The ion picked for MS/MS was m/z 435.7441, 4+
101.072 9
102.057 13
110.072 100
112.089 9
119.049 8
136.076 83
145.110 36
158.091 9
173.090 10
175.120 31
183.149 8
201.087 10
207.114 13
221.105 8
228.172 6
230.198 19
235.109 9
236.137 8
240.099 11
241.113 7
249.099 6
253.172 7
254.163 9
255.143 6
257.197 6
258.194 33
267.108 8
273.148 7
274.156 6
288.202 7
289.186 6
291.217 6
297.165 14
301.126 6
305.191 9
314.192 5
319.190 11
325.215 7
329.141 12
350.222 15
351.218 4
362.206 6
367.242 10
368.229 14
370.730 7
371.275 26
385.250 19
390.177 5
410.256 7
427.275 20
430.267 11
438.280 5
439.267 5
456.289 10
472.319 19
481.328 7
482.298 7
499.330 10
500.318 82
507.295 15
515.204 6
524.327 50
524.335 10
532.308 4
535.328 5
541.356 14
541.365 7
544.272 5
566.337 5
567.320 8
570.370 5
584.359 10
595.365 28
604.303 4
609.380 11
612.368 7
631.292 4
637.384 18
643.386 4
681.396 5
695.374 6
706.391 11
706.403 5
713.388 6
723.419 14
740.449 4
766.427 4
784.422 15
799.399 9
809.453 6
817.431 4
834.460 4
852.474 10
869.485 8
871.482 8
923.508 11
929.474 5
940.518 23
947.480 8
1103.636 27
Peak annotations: 175.12 y1; 541.36 y4; 740.45 y6; 370.73 y6^2; 869.49 y7; 940.52 y8; 258.19 b1; 371.28 b2; 500.32 b3; 637.38 b4; 319.19 b4^2; 871.48 b6; 158.09 y1-NH3; 314.19 y2-NH3; 427.28 y3-NH3; 524.33 y4-NH3; 595.37 y5-NH3; 723.42 y6-NH3; 852.47 y7-NH3; 923.51 y8-NH3; 230.20 a1; 472.32 a3; 609.38 a4; 173.09 int AE-CO; 201.09 int AE; 207.11 int YA-CO; 235.11 int YA; 249.10 int EH-H2O; 267.11 int EH; 301.13 int HY; 367.24 int PLR; 438.28 int APLR; 101.07 immonium Q; 110.07 immonium H; 136.08 immonium Y; 145.11 intact tag
First choice: [+144.1021]-ILEHYAEQAPLRR, probability 99%
Mods: an iTRAQ 4-plex tag on the N-terminus
Chemical formula: C75[13C]3H126N23[15N]O21
Precursor mass error: -7.3 ppm
Share of listed intensity explained: 60%
Backbone bonds with an ion: 9 of 12
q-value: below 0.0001
Taxon: Acidithiobacillus ferrooxidans

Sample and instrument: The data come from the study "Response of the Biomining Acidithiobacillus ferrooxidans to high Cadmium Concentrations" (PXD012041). Origin (species): Acidithiobacillus ferrooxidans ATCC 53993. Experimental condition: strain: ATCC 53993; material: cells; itraq mix: control (114), adapted to 100 mM CdSO4 (115), 60 min shock in 75 mM CdSO4 (116). Protease for the digest: trypsin. Mass spectrometer: TripleTOF 5600.